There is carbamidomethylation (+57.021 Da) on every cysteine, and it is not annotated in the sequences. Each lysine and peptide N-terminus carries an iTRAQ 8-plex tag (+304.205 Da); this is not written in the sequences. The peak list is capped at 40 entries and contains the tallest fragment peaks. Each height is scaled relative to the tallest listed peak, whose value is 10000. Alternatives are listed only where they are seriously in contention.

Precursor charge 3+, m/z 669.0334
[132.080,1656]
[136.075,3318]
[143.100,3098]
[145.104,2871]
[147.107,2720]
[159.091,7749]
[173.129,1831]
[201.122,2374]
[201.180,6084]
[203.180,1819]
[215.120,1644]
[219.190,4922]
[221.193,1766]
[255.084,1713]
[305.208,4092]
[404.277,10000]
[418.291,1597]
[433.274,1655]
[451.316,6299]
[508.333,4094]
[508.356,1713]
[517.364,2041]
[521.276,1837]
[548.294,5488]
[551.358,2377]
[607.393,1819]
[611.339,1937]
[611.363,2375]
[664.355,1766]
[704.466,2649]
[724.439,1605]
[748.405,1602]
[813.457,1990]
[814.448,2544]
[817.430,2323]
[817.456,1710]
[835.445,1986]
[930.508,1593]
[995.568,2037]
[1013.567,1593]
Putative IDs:
1) QDISSLWFLCK: confident
Modifications: only the fixed ones | Monoisotopic mass: 2004.0964 Da | Mass error: -9.0 ppm | Matched intensity: 33% | Cleavages seen: 7 of 10 | Order not shown by the fragments: I3-S4, L6-F8
Interpreted peaks:
mz,ion
159.091,immonium W
305.208,intact tag
433.274,b1
451.316,y1
548.294,b2
611.339,y2
664.355,y8-17^2
724.439,y3
748.405,b4
817.430,b5-18
835.445,b5
930.508,b6-18

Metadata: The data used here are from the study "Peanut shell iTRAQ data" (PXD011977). Derived from Arachis hypogaea. Sample conditions: run type: fraction series; material: shell; extract: high-pH reversed-phase peptide fraction; itraq channels: mixed treatment conditions. Proteins were cut into peptides with trypsin. Recorded on TripleTOF 5600.